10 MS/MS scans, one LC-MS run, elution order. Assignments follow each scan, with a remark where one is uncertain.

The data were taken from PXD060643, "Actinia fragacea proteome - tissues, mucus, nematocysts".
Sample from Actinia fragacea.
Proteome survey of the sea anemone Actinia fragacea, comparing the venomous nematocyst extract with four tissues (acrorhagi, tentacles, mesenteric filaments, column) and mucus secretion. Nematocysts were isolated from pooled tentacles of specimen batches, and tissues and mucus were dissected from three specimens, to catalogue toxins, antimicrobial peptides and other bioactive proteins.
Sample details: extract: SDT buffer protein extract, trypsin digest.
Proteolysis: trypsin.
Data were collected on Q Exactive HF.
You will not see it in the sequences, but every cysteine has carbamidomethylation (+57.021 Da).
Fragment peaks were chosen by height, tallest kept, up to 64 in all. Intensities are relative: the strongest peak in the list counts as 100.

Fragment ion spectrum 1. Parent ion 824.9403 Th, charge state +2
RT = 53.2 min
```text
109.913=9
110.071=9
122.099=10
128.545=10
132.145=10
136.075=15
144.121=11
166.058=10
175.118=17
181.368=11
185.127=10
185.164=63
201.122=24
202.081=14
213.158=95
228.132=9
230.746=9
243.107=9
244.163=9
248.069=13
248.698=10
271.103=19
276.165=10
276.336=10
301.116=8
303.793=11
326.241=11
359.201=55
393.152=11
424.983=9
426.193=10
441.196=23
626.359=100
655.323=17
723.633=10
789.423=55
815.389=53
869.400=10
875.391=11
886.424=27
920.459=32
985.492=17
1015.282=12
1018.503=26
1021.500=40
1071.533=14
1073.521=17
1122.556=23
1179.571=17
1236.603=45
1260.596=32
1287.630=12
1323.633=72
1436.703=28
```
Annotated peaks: 175.118 y1 +R; 359.201 y3 +PS; 626.359 y6 +PGL; 789.423 y7 +Y; 920.459 y8 +M; 1021.500 y9 +T; 1122.556 y10 +T; 1179.571 y11 +G; 1236.603 y12 +G; 1323.633 y13 +S; 1436.703 y14 +L; 213.158 b2 +IV; 326.241 b3 +L; 185.164 a2; 201.122 internal LS; 202.081 internal SGG; 136.075 immonium Y
Peptide call: IVLSGGTTMYPGLPSR (confident)
Calculated monoisotopic mass: 1647.8654 Da
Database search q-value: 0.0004
Residues whose order the peaks leave open: I1-V2, P11-L13, P14-S15

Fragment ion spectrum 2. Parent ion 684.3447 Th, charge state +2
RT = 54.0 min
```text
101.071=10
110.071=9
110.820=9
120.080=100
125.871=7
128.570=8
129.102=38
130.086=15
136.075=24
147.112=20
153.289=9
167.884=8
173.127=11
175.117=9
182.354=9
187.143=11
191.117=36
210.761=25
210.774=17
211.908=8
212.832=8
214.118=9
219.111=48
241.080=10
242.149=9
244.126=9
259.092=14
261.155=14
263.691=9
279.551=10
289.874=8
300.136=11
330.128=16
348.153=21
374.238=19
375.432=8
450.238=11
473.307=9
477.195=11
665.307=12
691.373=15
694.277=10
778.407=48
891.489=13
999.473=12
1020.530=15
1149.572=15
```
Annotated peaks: 147.112 y1 +K; 261.155 y2 +N; 374.238 y3 +L; 473.307 y4 +V; 691.373 y6 +SM; 778.407 y7 +S; 891.489 y8 +I; 1020.530 y9 +E; 1149.572 y10 +E; 219.111 b2 +FA; 348.153 b3 +E; 477.195 b4 +E; 129.102 y1-H2O; 130.086 y1-NH3; 244.126 y2-NH3; 191.117 a2; 241.080 internal EE-H2O; 259.092 internal EE; 330.128 internal AEE; 120.080 immonium F
Peptide call: FAEEISSMVLNK (confident)
Calculated monoisotopic mass: 1366.6803 Da
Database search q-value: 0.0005
Residues whose order the peaks leave open: F1-A2, S7-M8

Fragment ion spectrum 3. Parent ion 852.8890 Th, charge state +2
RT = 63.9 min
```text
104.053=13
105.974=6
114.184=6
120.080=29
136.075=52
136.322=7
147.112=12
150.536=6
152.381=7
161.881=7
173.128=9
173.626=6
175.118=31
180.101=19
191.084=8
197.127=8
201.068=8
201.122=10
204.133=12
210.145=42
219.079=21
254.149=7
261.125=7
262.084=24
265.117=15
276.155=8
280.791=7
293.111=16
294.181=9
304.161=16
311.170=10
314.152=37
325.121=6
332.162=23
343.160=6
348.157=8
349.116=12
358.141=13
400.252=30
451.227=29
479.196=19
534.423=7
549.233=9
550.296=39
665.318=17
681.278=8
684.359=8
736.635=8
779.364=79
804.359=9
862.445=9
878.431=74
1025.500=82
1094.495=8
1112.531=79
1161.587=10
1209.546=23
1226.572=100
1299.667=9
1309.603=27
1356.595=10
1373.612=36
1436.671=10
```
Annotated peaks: 175.118 y1 +R; 304.161 y2 +E; 451.227 y3 +F; 550.296 y4 +V; 665.318 y5 +D; 779.364 y6 +N; 878.431 y7 +V; 1025.500 y8 +F; 1112.531 y9 +S; 1226.572 y10 +N; 1373.612 y11 +M(ox); 219.079 b2 +MS; 332.162 b3 +I; 479.196 b4 +M(ox); 1209.546 y10-NH3; 1309.603 y11-CH4SO; 201.068 b2-H2O; 314.152 b3-H2O; 191.084 a2; 173.128 internal SI-CO; 201.122 internal SI; 261.125 internal IM(ox); 262.084 internal M(ox)N; 348.157 internal SIM(ox); 349.116 internal M(ox)NS; 104.053 immonium M; 120.080 immonium F
Peptide call: MSIM(ox)NSFVNDVFER (confident)
Calculated monoisotopic mass: 1703.7647 Da
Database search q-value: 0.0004
Residues whose order the peaks leave open: M1-S2

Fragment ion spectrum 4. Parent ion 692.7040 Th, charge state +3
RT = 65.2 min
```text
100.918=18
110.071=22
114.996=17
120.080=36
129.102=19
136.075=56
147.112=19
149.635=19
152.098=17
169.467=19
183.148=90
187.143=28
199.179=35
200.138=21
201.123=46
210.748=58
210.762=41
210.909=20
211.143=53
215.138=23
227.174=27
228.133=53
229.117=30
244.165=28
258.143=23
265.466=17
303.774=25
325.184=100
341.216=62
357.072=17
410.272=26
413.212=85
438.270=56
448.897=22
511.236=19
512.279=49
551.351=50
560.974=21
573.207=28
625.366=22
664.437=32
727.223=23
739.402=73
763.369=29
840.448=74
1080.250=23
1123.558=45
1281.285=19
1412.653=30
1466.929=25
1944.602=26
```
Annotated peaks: 147.112 y1 +K; 413.212 y3 +HE; 512.279 y4 +V; 625.366 y5 +I; 739.402 y6 +N; 840.448 y7 +T; 1412.653 y13; 763.369 y14^2+ +L; 211.143 b2 +PL; 325.184 b3 +N; 438.270 b4 +L; 551.351 b5 +I; 664.437 b6 +L; 1123.558 b11; 129.102 y1-H2O; 258.143 y2-H2O; 183.148 a2; 410.272 a4; 187.143 internal LT-CO; 199.179 internal LI-CO; 200.138 internal LN-CO; 201.123 internal LD-CO; 215.138 internal LT; 227.174 internal LI; 228.133 internal LN; 229.117 internal LD; 341.216 internal LNL; 110.071 immonium H
Peptide call: PLNLILDDGGDLTNIVHEK (confident)
Calculated monoisotopic mass: 2075.0899 Da
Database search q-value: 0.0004
Residues whose order the peaks leave open: P1-L2, D7-D11, H17-E18

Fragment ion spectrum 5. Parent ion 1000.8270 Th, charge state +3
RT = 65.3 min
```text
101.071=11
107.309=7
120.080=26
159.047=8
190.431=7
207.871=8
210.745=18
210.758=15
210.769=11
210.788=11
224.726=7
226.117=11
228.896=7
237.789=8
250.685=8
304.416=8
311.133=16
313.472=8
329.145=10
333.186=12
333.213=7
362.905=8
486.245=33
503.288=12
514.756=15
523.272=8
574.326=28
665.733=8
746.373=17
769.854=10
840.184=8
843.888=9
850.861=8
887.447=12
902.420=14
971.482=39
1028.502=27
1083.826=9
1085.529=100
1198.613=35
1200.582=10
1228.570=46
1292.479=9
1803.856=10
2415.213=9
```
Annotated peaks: 333.186 y3 +TGR; 503.288 y5 +GL; 574.326 y6 +A; 746.373 y8 +GD; 971.482 y10 +PQ; 486.245 y10^2+; 1028.502 y11 +G; 514.756 y11^2+; 1085.529 y12 +G; 1198.613 y13 +I; 1228.570 b10; 769.854 b14-H2O^2+; 843.888 b15-NH3^2+; 1200.582 a10; 226.117 internal QP; 329.145 internal PSGS; 101.071 immonium Q; 120.080 immonium F
Peptide call: LDEDTIYHLQPSGSFVIGGPQGDAGLTGR (probable)
Calculated monoisotopic mass: 2999.4625 Da
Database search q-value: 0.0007
Residues whose order the peaks leave open: L1-Q10, P11-V16, P20-Q21, G22-D23, G25-L26, T27-R29

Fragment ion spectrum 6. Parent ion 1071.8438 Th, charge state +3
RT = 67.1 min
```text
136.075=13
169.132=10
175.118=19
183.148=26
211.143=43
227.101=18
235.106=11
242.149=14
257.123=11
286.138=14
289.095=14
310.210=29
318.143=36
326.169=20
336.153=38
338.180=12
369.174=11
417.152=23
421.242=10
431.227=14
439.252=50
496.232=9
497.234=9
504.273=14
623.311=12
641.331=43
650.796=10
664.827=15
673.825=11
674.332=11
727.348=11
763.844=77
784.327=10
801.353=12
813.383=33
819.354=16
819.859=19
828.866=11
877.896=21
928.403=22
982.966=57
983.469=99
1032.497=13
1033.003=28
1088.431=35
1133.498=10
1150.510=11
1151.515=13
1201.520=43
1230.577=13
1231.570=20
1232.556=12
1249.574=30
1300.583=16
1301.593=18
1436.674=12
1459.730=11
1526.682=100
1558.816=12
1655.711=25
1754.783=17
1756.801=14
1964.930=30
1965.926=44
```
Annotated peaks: 175.118 y1 +R; 504.273 y4 +SLE; 641.331 y5 +H; 813.383 y7 +GD; 928.403 y8 +D; 1088.431 y9 +C; 1201.520 y10 +L; 1300.583 y11 +V; 650.796 y11^2+; 1526.682 y13 +PE; 763.844 y13^2+; 1655.711 y14 +E; 1754.783 y15 +V; 877.896 y15^2+; 1964.930 y17 +PI; 982.966 y17^2+; 1032.497 y18^2+ +V; 235.106 b2 +YA; 336.153 b3 +T; 1150.510 b10; 1249.574 b11 +V; 1459.730 b13 +PI; 819.354 y14-H2O^2+; 819.859 y14-NH3^2+; 1230.577 y22-NH3^2+; 318.143 b3-H2O; 431.227 b4-H2O; 1133.498 b10-NH3; 1231.570 b11-H2O; 1232.556 b11-NH3; 183.148 internal PI-CO; 211.143 internal PI; 227.101 internal EP; 257.123 internal QQ; 286.138 internal N(deam)GI; 289.095 internal CQ; 310.210 internal IVP; 326.169 internal VEP; 338.180 internal HSL; 417.152 internal CQQ; 439.252 internal PIVE; 136.075 immonium Y; 983.469 y17^2+ isotope; 1033.003 y18^2+ isotope; 1151.515 b10 isotope; 1301.593 y11 isotope; 1965.926 y17 isotope
Peptide call: YATICQQN(deam)GIVPIVEPEVLCDGDHSLER (probable); YATICQ(deam)QNGIVPIVEPEVLCDGDHSLER (unlikely); YATICQQ(deam)NGIVPIVEPEVLCDGDHSLER (unlikely)
These differ only in where the modification sits.
Calculated monoisotopic mass: 3212.5118 Da
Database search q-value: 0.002
Residues whose order the peaks leave open: Y1-A2, I4-I10, P12-I13, P16-E17, G22-D23, S25-E27

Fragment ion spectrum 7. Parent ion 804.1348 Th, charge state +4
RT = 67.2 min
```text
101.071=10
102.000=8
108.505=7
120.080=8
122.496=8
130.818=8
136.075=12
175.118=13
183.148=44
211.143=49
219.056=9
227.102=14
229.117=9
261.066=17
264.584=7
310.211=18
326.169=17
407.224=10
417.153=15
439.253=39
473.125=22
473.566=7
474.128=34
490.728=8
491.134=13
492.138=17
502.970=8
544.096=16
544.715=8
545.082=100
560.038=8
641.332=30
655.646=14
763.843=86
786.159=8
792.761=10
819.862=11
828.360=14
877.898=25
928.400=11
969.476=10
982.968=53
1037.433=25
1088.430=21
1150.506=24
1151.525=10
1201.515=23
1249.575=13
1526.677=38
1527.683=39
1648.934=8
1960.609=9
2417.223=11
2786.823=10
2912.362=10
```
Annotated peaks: 175.118 y1 +R; 641.332 y5; 928.400 y8 +DGD; 1088.430 y9 +C; 544.715 y9^2+; 1201.515 y10 +L; 1526.677 y13 +PEV; 763.843 y13^2+; 828.360 y14^2+ +E; 877.898 y15^2+ +V; 982.968 y17^2+ +PI; 655.646 y17^3+; 1037.433 b9; 1150.506 b10 +I; 1249.575 b11 +V; 819.862 y14-NH3^2+; 310.211 internal IVP; 326.169 internal VEP; 417.153 internal CQQ; 439.253 internal PIVE; 101.071 immonium Q; 136.075 immonium Y; 1527.683 y13 isotope
Peptide call: YATICQQN(deam)GIVPIVEPEVLCDGDHSLER (likely); YATICQ(deam)QNGIVPIVEPEVLCDGDHSLER (unlikely); YATICQQ(deam)NGIVPIVEPEVLCDGDHSLER (unlikely)
These differ only in where the modification sits.

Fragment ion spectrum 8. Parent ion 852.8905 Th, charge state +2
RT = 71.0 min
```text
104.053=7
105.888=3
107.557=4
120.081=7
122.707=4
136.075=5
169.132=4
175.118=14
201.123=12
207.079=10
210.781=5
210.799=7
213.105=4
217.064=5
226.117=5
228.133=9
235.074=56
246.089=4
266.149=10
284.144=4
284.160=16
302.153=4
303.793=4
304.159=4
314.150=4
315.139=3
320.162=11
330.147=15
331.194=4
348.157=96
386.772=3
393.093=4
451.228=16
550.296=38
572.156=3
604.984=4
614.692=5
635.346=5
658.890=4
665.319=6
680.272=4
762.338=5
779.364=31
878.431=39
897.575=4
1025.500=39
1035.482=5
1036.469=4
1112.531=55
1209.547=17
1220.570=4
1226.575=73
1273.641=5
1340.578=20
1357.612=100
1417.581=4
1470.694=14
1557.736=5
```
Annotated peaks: 175.118 y1 +R; 304.159 y2 +E; 451.228 y3 +F; 550.296 y4 +V; 665.319 y5 +D; 779.364 y6 +N; 878.431 y7 +V; 1025.500 y8 +F; 1112.531 y9 +S; 1226.575 y10 +N; 1357.612 y11 +M; 1470.694 y12 +I; 1557.736 y13 +S; 235.074 b2 +M(ox)S; 348.157 b3 +I; 680.272 b6 +MNS; 762.338 y6-NH3; 1209.547 y10-NH3; 1340.578 y11-NH3; 217.064 b2-H2O; 284.160 b3-CH4SO; 330.147 b3-H2O; 207.079 a2; 320.162 a3; 201.123 internal SI; 246.089 internal MN; 104.053 immonium M; 120.081 immonium F
Peptide call: M(ox)SIMNSFVNDVFER (confident)
Calculated monoisotopic mass: 1703.7647 Da
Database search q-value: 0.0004
Residues whose order the peaks leave open: none

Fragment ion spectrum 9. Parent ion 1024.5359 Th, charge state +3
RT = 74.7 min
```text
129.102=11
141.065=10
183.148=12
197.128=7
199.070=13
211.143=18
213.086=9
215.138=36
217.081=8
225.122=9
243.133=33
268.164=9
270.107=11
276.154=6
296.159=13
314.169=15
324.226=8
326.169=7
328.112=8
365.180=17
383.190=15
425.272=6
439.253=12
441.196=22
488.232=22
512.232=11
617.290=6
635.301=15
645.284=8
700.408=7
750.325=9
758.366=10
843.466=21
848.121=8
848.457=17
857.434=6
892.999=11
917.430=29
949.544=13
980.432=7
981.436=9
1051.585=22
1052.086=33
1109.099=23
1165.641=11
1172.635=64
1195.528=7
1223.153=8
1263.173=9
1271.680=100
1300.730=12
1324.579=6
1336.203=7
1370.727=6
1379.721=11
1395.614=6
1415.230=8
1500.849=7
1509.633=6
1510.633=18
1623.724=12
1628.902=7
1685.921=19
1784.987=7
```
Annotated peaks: 700.408 y6; 1172.635 y10; 1300.730 y11 +K; 1500.849 y13 +SL; 1628.902 y15 +GA; 1685.921 y16 +G; 843.466 y16^2+; 1784.987 y17 +V; 892.999 y17^2+; 949.544 y18^2+ +L; 1051.585 y20^2+ +GF; 1109.099 y21^2+ +D; 1165.641 y22^2+ +I; 1223.153 y23^2+ +D; 1271.680 y24^2+ +P; 1336.203 y25^2+ +E; 1379.721 y26^2+ +S; 1415.230 y27^2+ +A; 243.133 b2 +EL; 314.169 b3 +A; 1263.173 y24-NH3^2+; 225.122 b2-H2O; 296.159 b3-H2O; 383.190 b4-H2O; 512.232 b5-H2O; 215.138 a2; 199.070 internal SE-H2O; 213.086 internal PD; 217.081 internal SE; 326.169 internal PDI; 441.196 internal PDID; 645.284 internal PDIDGF; 1052.086 y20^2+ isotope
Peptide call: ELASEPDIDGFLVGGASLKPEFVQIVNAR (confident)
Calculated monoisotopic mass: 3070.5975 Da
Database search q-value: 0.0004
Residues whose order the peaks leave open: E1-L2, G10-F11, G15-A16, S17-L18, P20-V23, Q24-R29

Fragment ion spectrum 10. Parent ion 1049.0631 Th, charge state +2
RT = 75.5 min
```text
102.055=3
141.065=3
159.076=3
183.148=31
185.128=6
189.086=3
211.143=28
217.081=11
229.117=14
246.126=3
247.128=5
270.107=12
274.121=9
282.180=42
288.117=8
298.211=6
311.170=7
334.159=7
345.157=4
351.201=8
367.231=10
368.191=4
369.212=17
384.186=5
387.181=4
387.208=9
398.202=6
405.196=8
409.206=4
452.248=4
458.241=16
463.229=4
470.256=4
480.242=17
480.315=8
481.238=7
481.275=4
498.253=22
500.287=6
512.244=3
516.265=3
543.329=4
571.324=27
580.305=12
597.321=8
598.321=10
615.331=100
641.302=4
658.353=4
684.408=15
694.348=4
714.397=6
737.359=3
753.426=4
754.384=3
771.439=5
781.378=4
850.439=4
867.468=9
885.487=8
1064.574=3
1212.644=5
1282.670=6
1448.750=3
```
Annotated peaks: 247.128 y2 +EV; 334.159 y3 +S; 405.196 y4 +A; 615.331 y6 +PI; 714.397 y7 +V; 1212.644 y12; 185.128 b2 +AI; 298.211 b3 +I; 458.241 b4 +C; 571.324 b5 +I; 684.408 b6 +I; 771.439 b7 +S; 885.487 b8 +N; 1282.670 b12; 229.117 y2-H2O; 387.181 y4-H2O; 597.321 y6-H2O; 753.426 b7-H2O; 867.468 b8-H2O; 1064.574 b10-NH3; 543.329 a5; 141.065 internal AS-H2O; 159.076 internal AS; 183.148 internal PI-CO; 189.086 internal ST; 211.143 internal PI; 217.081 internal SE; 246.126 internal IC-CO; 270.107 internal ASE-H2O; 274.121 internal IC; 282.180 internal PIA; 288.117 internal ASE; 311.170 internal NPV; 369.212 internal PIAS; 398.202 internal SNPV; 498.253 internal PIASE; 500.287 internal IICI; 598.321 internal PVNSTV; 102.055 immonium E
Peptide call: AIICIISNPVNSTVPIASEV (confident)
Calculated monoisotopic mass: 2096.1187 Da
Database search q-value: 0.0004
Residues whose order the peaks leave open: A1-I2, P9-S12, P15-I16, E19-V20